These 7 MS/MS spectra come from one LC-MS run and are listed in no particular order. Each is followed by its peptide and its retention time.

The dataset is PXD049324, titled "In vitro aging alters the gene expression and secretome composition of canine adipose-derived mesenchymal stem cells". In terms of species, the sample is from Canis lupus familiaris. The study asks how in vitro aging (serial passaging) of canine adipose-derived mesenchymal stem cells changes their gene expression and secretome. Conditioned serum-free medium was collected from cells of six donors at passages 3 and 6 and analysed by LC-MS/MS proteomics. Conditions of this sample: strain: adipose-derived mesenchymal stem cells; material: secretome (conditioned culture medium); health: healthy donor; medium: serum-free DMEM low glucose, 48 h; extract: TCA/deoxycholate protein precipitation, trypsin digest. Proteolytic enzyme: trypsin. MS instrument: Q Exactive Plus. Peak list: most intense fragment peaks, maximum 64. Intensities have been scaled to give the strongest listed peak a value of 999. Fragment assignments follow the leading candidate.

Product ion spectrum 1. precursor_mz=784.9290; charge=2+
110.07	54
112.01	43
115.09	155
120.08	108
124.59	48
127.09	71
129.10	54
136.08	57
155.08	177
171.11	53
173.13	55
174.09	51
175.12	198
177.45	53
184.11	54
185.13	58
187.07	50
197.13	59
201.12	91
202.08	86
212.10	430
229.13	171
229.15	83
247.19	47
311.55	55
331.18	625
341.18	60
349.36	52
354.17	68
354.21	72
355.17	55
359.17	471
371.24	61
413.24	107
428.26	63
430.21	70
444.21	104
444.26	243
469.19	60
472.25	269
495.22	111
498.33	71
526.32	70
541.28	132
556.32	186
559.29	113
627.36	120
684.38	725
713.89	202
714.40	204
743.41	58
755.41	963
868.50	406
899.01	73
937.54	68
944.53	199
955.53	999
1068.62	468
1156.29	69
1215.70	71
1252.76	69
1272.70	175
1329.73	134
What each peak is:
115.09 a2
120.08 imm(F)
127.09 PG-CO internal
155.08 PG internal
173.13 LS-CO internal
175.12 y1
185.13 LA internal
197.13 PV internal
201.12 LS internal
212.10 PGG internal
354.17 b5
354.21 y3-NH3
359.17 PGGF internal
371.24 y3
428.26 y4
472.25 PGGFL internal
556.32 y6
559.29 PGGFLS internal
627.36 y7
684.38 y8
713.89 y16 2+
714.40 y16 2+ isotope
755.41 y9
868.50 y10
955.53 y11
1068.62 y12
1215.70 y13
1272.70 y14
1329.73 y15
Potential peptides: {"AAPGGFLSLAGAGAGPVR": 0.99}
Elution time: 48.6 minutes

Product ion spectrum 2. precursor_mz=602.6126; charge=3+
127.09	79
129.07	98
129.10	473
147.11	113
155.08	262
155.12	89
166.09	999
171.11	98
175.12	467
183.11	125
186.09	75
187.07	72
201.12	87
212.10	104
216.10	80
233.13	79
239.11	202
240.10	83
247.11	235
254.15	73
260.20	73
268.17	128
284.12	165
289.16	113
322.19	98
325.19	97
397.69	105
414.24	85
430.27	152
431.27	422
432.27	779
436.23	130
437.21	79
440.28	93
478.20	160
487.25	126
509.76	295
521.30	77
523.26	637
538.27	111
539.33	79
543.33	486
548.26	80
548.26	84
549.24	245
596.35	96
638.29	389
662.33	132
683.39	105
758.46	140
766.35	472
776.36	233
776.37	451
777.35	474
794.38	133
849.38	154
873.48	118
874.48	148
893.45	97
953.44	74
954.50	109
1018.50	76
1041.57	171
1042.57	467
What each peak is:
175.12 y1
239.11 b2-H2O
240.10 b2-NH3
289.16 y2
322.19 HAL internal
397.69 b7 2+
436.23 y3
437.21 HALD internal
478.20 b4-NH3
523.26 y4
548.26 b5-H2O
549.24 b5-NH3
638.29 y5
662.33 b6-NH3
766.35 y6
776.37 b7-H2O
777.35 b7-NH3
794.38 b7
849.38 y7-CH4SO
893.45 b8
Potential peptides: {"QQTHALDVM[+15.9949]QDSFNR": 0.99}
Likely interfering peptide: VM[+15.9949]LGETNPADSKPGTIR [z=3] - b2 247.11, y5 543.33, y7 758.46, y8 873.48, y10 1041.57
Elution time: 25.7 minutes

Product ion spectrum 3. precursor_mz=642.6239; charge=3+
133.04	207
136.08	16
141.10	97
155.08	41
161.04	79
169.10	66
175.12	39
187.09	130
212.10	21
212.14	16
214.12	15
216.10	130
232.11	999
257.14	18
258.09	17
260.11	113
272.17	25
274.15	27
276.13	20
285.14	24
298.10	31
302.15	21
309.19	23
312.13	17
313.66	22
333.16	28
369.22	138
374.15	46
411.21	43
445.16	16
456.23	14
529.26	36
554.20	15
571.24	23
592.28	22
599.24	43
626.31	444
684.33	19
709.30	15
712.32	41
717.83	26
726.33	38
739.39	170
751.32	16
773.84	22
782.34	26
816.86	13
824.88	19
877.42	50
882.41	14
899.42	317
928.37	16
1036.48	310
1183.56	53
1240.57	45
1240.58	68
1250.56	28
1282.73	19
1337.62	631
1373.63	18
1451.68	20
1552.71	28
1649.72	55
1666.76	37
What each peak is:
133.04 a1
155.08 PG internal
175.12 y1
212.10 NP internal
214.12 VN internal
216.10 NT internal
232.11 a2
257.14 FH-CO internal
258.09 PC[+57.0215] internal
260.11 b2
272.17 y2
285.14 FH internal
298.10 HC[+57.0215] internal
302.15 PGF internal
313.66 y5 2+
369.22 y3
374.15 b3
445.16 FHC[+57.0215] internal
529.26 y4
592.28 y9 2+
599.24 PGFHC[+57.0215] internal
626.31 y5
712.32 PGFHC[+57.0215]L internal
717.83 y12-NH3 2+
726.33 y12 2+
739.39 y6
824.88 y14-H2O 2+
899.42 y7
1036.48 y8
1183.56 y9
1240.57 y10
1337.62 y11
1451.68 y12
1552.71 y13
1649.72 y14-NH3
1666.76 y14
Potential peptides: {"C[+57.0215]VNTNPGFHC[+57.0215]LPC[+57.0215]PPR": 0.99}
Elution time: 32.3 minutes

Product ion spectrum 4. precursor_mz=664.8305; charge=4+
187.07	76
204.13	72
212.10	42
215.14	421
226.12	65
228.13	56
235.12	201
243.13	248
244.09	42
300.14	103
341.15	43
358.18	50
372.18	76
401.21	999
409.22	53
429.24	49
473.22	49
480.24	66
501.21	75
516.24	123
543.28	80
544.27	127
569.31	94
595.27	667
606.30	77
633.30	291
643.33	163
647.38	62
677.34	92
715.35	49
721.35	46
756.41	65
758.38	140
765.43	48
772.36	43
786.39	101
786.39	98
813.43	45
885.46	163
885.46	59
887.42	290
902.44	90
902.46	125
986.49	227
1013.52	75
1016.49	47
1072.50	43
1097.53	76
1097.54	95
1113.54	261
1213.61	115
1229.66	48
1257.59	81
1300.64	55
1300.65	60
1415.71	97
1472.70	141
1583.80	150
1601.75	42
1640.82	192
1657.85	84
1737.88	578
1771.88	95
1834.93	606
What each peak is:
215.14 a2
243.13 b2
244.09 GEG internal
358.18 b6 2+
372.18 PHH internal
401.21 y3
409.22 HTAV internal
473.22 PHHT internal
516.24 y4
544.27 PHHTA internal
643.33 PHHTAV internal
715.35 b6
758.38 y6
786.39 b7
885.46 b8
887.42 y7
986.49 y8
1097.53 y9-NH3
1213.61 y10
1300.64 y11
1472.70 y13
1601.75 y14
Potential peptides: {"IEPHHTAVLGEGDSVQVENKDPER": 0.99}
Elution time: 23.7 minutes

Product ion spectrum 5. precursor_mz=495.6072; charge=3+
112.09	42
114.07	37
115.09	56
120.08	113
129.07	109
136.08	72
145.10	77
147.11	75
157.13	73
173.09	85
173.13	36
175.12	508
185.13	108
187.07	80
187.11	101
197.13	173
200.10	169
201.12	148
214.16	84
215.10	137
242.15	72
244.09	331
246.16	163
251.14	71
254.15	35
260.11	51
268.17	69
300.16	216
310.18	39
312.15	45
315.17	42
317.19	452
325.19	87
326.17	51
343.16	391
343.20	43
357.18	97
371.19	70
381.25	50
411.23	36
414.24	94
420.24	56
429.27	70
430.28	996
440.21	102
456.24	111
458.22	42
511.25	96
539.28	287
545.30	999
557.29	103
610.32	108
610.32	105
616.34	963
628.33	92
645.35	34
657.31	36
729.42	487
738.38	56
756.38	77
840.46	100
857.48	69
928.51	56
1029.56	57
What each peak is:
112.09 imm(R-NH3)
145.10 TA-CO internal
157.13 LA-CO internal
173.09 TA internal
175.12 y1
185.13 LA internal
187.07 AD internal
187.11 a2
200.10 AQ internal
214.16 QL-CO internal
215.10 b2
242.15 QL internal
244.09 DQ internal
246.16 y2
300.16 y6-NH3 2+
315.17 a3
317.19 y3
325.19 QLT-H2O internal
343.16 b3
343.20 QLT internal
357.18 DQL internal
371.19 ADLA internal
414.24 QLTA internal
420.24 y8-H2O 2+
430.28 y4
456.24 b4
458.22 DQLT internal
539.28 b5-H2O
545.30 y5
557.29 b5
610.32 b6-H2O
616.34 y6
628.33 b6
729.42 y7
738.38 b7-H2O
756.38 b7
840.46 y8-NH3
857.48 y8
928.51 y9
Potential peptides: {"VDQLTAQLADLAAR": 0.99}
Elution time: 49.9 minutes

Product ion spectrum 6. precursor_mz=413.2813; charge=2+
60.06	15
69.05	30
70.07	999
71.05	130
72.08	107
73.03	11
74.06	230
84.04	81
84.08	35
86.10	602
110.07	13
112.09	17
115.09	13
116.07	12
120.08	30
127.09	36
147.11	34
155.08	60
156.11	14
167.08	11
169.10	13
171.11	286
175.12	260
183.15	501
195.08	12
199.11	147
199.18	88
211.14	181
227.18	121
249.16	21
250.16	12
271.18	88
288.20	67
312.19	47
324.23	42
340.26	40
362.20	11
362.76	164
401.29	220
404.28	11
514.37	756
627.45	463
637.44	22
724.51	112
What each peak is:
70.07 imm(P)
74.06 a1
86.10 imm(L/I)
112.09 imm(R-NH3)
171.11 a2
175.12 y1
183.15 PI-CO internal
199.11 b2
199.18 IL-CO internal
211.14 PI internal
227.18 IL internal
271.18 y2-NH3
288.20 y2
312.19 b3
324.23 PIL internal
340.26 ILL internal
362.76 y6 2+
401.29 y3
404.28 precursor-H2O 2+
514.37 y4
627.45 y5
724.51 y6
Potential peptides: {"TPILLLR": 0.98}
Elution time: 44.1 minutes

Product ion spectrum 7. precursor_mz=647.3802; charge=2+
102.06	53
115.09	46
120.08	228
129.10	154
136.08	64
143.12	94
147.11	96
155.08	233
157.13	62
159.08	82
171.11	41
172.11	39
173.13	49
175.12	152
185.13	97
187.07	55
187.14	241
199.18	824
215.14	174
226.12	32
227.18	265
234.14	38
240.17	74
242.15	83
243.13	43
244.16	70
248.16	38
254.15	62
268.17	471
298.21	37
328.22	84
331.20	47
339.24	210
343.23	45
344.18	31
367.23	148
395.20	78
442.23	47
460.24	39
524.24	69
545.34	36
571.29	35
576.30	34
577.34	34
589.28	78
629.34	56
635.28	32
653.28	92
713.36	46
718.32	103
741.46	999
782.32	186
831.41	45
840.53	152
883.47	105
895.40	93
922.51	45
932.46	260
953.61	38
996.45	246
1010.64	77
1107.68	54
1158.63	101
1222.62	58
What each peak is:
102.06 imm(E)
159.08 a2
175.12 y1
187.07 b2
268.17 PGL internal
367.23 PGLV internal
545.34 y5
741.46 y7
840.53 y8
953.61 y9
1010.64 y10
1107.68 y11
Potential peptides: {"GEPGLVPVVTGIR": 0.99}
Elution time: 45.7 minutes